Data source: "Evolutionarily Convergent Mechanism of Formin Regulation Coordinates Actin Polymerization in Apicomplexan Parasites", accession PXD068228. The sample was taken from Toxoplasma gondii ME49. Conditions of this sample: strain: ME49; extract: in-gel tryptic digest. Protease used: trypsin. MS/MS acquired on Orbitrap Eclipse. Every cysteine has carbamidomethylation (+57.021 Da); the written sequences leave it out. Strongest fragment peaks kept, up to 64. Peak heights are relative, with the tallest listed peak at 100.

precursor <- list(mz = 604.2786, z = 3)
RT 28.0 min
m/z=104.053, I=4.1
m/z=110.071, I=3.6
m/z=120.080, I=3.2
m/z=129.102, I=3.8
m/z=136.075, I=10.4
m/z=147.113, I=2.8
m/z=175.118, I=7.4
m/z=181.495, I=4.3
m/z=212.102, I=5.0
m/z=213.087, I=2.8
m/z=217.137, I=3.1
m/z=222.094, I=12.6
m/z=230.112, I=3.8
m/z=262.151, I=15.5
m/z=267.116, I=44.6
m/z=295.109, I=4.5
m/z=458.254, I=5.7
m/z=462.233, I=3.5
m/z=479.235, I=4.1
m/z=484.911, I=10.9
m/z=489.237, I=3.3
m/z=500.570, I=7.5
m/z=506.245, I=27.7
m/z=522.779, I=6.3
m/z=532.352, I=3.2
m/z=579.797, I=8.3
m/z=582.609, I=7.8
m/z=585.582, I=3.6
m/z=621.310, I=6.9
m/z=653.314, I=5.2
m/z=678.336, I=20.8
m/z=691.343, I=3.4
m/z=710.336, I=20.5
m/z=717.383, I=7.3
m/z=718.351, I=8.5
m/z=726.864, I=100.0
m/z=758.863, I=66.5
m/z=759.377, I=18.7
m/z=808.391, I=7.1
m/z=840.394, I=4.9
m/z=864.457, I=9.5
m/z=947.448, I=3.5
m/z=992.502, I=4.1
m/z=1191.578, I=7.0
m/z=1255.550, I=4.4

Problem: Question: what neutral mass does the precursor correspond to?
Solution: That works out to 1809.814 Da: (m/z − 1.00728) × 3.

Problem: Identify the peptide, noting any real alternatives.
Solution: MYPNM[Oxidation]NERPLSAESR
Chance of being right: 0.99

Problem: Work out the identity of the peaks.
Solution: 175.118 y1, 262.151 y2, 462.233 y4, 458.254 y8++, 522.779 y9++, 579.797 y10++, 653.314 y11++, 710.336 y12++, 758.863 y13++, 506.245 y13+++, 840.394 y14++, 295.109 b2, 678.336 y12-CH4SO++, 726.864 y13-CH4SO++, 808.391 y14-CH4SO++, 267.116 a2, 104.053 imm(M), 136.075 imm(Y)